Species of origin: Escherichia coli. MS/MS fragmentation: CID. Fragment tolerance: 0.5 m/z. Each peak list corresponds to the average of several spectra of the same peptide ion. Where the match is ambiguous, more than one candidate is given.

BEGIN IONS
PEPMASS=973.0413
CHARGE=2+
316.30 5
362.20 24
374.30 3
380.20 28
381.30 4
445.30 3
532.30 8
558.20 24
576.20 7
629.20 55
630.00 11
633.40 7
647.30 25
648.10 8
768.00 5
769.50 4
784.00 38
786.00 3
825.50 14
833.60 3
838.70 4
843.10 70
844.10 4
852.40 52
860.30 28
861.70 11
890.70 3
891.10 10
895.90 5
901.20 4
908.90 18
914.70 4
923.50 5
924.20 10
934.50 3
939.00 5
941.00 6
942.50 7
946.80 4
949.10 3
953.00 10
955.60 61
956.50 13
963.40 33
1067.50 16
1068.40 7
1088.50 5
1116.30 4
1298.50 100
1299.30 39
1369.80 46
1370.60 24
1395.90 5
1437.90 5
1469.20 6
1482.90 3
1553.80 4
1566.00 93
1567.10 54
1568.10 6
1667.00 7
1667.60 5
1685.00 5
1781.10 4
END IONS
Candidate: ELHPVAPLLDNLTSALNK
ID confidence: 0.99
Modified residues: none; Formula: C87H145N23O27; Monoisotopic mass: 1944.0680 Da; Taxon: Escherichia coli; Stretches of unproven order: P4-V5, P7-L8, L9-D10, N11-L12, L16-K18
Fragment annotation: {"y(3) +LNK": 374.30, "y(4) +A": 445.30, "y(5) +S": 532.30, "y(6) +T": 633.40, "y(8) +NL": 860.30, "y(10) +LD": 1088.50, "y(12) +PL": 1298.50, "y(13) +A": 1369.80, "y(15) +PV": 1566.00, "y(16)++ +H": 852.40, "y(17)++ +L": 908.90, "b(3) +ELH": 380.20, "b(5) +PV": 576.20, "b(6) +A": 647.30, "b(3)-H2O": 362.20, "b(5)-H2O": 558.20, "b(6)-H2O": 629.20, "b(10)-H2O": 1067.50, "b(13)-H2O": 1395.90, "b(14)-H2O": 1482.90, "b(15)-H2O": 1553.80, "b(16)-H2O": 1667.00, "b(17)-H2O": 1781.10, "b(17)-H2O++": 891.10, "a(9)": 942.50, "b(16)++ or y(16)-H2O++": 843.10, "b(3) 13C": 381.30, "b(10)-H2O 13C": 1068.40, "y(12) 13C": 1299.30, "y(15) 13C": 1567.10}